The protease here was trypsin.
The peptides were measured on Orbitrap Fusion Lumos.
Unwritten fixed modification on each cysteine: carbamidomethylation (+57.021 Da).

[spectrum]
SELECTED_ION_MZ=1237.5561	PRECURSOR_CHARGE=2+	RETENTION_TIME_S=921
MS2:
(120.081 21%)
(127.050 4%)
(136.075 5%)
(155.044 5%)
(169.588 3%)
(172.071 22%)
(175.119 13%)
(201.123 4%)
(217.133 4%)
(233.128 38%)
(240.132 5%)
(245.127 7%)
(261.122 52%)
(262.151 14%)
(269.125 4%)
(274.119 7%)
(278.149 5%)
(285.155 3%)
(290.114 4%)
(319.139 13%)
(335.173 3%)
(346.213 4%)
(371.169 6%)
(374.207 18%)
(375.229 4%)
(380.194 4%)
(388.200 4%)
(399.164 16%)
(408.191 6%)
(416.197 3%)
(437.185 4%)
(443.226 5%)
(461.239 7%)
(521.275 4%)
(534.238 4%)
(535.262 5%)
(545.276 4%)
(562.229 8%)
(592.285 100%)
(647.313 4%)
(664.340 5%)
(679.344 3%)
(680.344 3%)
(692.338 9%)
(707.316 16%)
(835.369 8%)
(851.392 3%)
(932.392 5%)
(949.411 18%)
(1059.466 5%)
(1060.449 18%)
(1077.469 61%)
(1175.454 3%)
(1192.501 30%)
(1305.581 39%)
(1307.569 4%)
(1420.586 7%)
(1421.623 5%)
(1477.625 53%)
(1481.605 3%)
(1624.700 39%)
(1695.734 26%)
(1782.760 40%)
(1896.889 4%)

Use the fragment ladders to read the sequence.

The precursor has m/z 1237.5561 and charge 2+, which gives a neutral mass of 2473.098 Da.

Series: y; read from: C-terminus; start: water plus a proton (19.018):
y1 175.119: +156.101 = R
y2 262.151: +87.032 = S
y3 375.229: +113.078 = L/I
y4 535.262: +160.033 = C(+57.02)
y5 592.285: +57.023 = G
y6 707.316: +115.031 = D
y7 835.369: +128.053 = Q
y8 949.411: +114.042 = N
y9 1077.469: +128.058 = Q
y10 1192.501: +115.032 = D
y11 1305.581: +113.080 = L/I
y13 1477.625: +172.044 = perhaps D + G (order unknown)
y14 1624.700: +147.075 = F
y15 1695.734: +71.034 = A
y16 1782.760: +87.026 = S
From the final y ion to the full peptide (MH+): 691.34 = a gap (residues unknown)

Reading the b ions from the N-terminus, with a proton (1.007) as the start:
b2 172.071: +171.064 = perhaps G + N (order unknown)
b3 319.139: +147.068 = F
b4 416.197: +97.058 = P
b6 692.338: +276.141 = perhaps L/I + Y (order unknown)

Together the steps give [171.064 Da]FP[276.141 Da]SAF[172.044 Da]LDQNQDGCLSR, with each open stretch written as its mass. L is written for L/I.

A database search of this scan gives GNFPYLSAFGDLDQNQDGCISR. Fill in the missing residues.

GN accounts for the 171.064 gap (calc. 171.064).
YL accounts for the 276.141 gap (calc. 276.147).
GD accounts for the 172.044 gap (calc. 172.048).
Peptide mass: 2473.097 Da (calculated).

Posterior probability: 99%
Peak labels: 175.119 = y1, 262.151 = y2, 375.229 = y3, 535.262 = y4, 592.285 = y5, 707.316 = y6, 835.369 = y7, 949.411 = y8, 1077.469 = y9, 1192.501 = y10, 1305.581 = y11, 1477.625 = y13, 1624.700 = y14, 1695.734 = y15, 1782.760 = y16, 172.071 = b2, 319.139 = b3, 416.197 = b4, 692.338 = b6, 245.127 = y2-NH3, 932.392 = y8-NH3, 1059.466 = y9-H2O, 1060.449 = y9-NH3, 155.044 = b2-NH3, 399.164 = b4-NH3, 562.229 = b5-NH3, 664.340 = a6, 201.123 = internal LS, 233.128 = internal PY-CO, 261.122 = internal PY, 274.119 = internal CI, 371.169 = internal QNQ, 374.207 = internal PYL, 408.191 = internal FPY, 461.239 = internal PYLS, 521.275 = internal FPYL, 679.344 = internal PYLSAF, 120.081 = imm F, 136.075 = imm Y